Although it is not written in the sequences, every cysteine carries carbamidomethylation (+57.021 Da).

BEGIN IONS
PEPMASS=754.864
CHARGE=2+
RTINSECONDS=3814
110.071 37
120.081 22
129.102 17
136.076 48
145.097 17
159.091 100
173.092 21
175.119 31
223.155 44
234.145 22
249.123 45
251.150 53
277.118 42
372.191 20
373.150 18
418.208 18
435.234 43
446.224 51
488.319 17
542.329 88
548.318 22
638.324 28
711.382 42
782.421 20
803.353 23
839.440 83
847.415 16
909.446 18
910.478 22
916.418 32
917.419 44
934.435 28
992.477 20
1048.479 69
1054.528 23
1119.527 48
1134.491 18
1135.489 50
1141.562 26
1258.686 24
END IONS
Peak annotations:
175.119	y1 +R
488.319	y4 +SLL
847.415	y7 +DED
1119.527	y10 +ANS
277.118	b2 +EF
917.419	y8-NH3
372.191	b3-H2O
249.123	a2
120.081	Imm-F
Best candidate: EFLANSDEDSLLR
Match confidence: 99%
Mods: none
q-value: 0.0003
Organism: Segatella baroniae
Probably mixed in: TAISQDHGVTISGSAGAYLPYR [z=3] - b2 173.092, y3 435.234, y4 548.318, y5 711.382, y6 782.421, y7 839.440, b9 909.446, y8 910.478, y10 1054.528, y11 1141.562

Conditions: This sample is of Segatella baroniae B14 origin. Enzyme: trypsin. For these measurements the instrument was Q Exactive HF and fragmentation was done by HCD.